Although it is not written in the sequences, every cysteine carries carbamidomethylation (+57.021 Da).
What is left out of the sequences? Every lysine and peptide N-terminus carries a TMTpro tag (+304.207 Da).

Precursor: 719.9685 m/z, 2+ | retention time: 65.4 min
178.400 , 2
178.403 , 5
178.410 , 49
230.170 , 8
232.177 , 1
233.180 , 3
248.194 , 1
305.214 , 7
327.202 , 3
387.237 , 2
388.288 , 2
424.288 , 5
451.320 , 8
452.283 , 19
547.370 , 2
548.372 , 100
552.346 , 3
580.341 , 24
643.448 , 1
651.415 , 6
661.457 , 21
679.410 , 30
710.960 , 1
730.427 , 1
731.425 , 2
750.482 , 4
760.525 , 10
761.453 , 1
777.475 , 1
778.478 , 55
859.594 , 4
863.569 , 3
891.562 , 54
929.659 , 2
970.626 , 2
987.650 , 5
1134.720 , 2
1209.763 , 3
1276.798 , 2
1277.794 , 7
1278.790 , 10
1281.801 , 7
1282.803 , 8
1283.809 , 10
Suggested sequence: FQVVIPK (99%)
Mass error: +1.4 ppm | Bond coverage: 6 of 6 | From protein: Trafficking protein particle complex subunit 6A (TRAPPC6A, O75865) | Residues: 152-158 | Order not shown by the fragments: none
Matched peaks:
305.21 whole tag
327.20 int QVV
424.29 a1+
451.32 y1+
452.28 b1+
548.37 y2+
552.35 a2+
580.34 b2+
643.45 y3-H2O+
651.42 a3+
661.46 y3+
679.41 b3+
710.96 prec-H2O++
750.48 a4+
760.53 y4+
761.45 b4-NH3+
778.48 b4+
859.59 y5+
863.57 a5+
891.56 b5+
970.63 y6-NH3+
987.65 y6+

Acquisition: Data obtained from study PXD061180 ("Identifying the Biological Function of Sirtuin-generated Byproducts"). Taxon: Homo sapiens. Experimental condition: strain: HCT116; material: cell lysate; extract: soluble fraction after 48-58 °C heat gradient; multiplexed treatments: water control, O-acetyl-ADP-ribose, ADP-ribose, nicotinamide, NAD, AMP (1 mM each). Digestion enzyme: trypsin. Acquired on Orbitrap Fusion Lumos with HCD.